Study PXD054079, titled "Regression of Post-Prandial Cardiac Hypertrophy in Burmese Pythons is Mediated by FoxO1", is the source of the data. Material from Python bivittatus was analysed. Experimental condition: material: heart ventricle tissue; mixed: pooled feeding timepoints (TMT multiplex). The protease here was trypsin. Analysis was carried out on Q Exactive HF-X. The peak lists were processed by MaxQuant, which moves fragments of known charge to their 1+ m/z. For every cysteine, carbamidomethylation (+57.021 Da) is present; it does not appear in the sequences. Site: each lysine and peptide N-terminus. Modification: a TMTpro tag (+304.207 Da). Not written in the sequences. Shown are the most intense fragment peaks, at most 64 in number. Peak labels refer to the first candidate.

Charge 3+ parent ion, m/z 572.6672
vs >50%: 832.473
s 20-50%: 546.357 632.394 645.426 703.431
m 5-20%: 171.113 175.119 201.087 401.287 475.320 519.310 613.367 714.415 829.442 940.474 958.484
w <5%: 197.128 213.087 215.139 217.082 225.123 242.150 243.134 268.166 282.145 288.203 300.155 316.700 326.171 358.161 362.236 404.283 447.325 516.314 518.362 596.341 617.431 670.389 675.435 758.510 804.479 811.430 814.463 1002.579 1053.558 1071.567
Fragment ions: 175.119 = y1 +R | 288.203 = y2 +I | 401.287 = y3 +L | 516.314 = y4 +D | 613.367 = y5 +P | 714.415 = y6 +T | 829.442 = y7 +D | 958.484 = y8 +E | 1071.567 = y9 +L | 362.236 = b1 +G | 475.320 = b2 +L | 546.357 = b3 +A | 645.426 = b4 +V | 758.510 = b5 +L | 1002.579 = b7 +ED | 596.341 = y5-17 | 811.430 = y7-18 | 940.474 = y8-18 | 1053.558 = y9-18 | 447.325 = a2 | 518.362 = a3 | 617.431 = a4 | 171.113 = AV internal | 213.087 = PD internal | 215.139 = LE-28 internal | 217.082 = DT internal | 225.123 = LE-18 internal | 243.134 = LE internal | 326.171 = PDL internal | 358.161 = LED internal
Shortlist:
* GLAVLEDTPDLIR (99%)
PTMs: only the fixed ones | Precursor mass error: +0.5 ppm | Matched intensity: 48% | Protein match: Nebulette isoform X1 (NEBL, A0A9F2NVJ8) | Measured neutral mass: 1714.980 Da